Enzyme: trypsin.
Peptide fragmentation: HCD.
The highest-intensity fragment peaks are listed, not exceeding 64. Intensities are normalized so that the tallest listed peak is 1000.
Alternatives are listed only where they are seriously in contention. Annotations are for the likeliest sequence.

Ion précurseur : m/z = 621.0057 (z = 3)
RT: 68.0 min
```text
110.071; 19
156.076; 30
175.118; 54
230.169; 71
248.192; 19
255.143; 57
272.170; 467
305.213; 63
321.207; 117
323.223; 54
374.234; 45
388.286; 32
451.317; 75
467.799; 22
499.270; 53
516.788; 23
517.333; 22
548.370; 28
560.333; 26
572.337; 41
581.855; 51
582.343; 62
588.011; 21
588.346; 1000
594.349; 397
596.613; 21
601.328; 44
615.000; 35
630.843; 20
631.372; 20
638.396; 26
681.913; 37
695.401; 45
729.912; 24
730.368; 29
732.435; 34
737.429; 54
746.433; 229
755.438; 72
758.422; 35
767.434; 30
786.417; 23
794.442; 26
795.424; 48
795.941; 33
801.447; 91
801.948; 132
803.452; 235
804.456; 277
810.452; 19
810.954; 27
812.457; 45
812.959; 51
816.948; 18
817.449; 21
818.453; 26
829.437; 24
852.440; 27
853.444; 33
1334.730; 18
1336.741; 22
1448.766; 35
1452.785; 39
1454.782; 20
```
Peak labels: 175.118 (y(1)) | 272.170 (y(2)) | 601.328 (y(5)) | 730.368 (y(6)) | 829.437 (y(7)) | 631.372 (y(8)++) | 695.401 (y(9)++) | 516.788 (b(3)++) | 630.843 (b(5)++) | 795.424 (b(8)++) | 255.143 (y(2)-NH3) | 467.799 (b(3)-H3PO4++) | 517.333 (b(4)-H3PO4++) | 581.855 (b(5)-H3PO4++) | 638.396 (b(6)-H3PO4++) | 681.913 (b(7)-H3PO4++) | 746.433 (b(8)-H3PO4++) | 786.417 (b(8)-H2O++) | 588.346 (parent-H3PO4+++) | 615.000 (parent-H2O+++) | 305.213 (tag ion)
Matches:
  (tmtpro)-S(ph)QK(tmtpro)VELSEPR, 0.99
Mods: a TMTpro tag on the N-terminus, phosphorylation on S1 and a TMTpro tag on K3
Chemical formula: C65[13C]14H136N17[15N]4O27P
Monoisotopic mass: 1860.0003 Da
Precursor error: -2.7 ppm
Share of listed intensity explained: 48%
Bond coverage: 7 of 9
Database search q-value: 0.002
Residues whose order the peaks leave open: L6-E8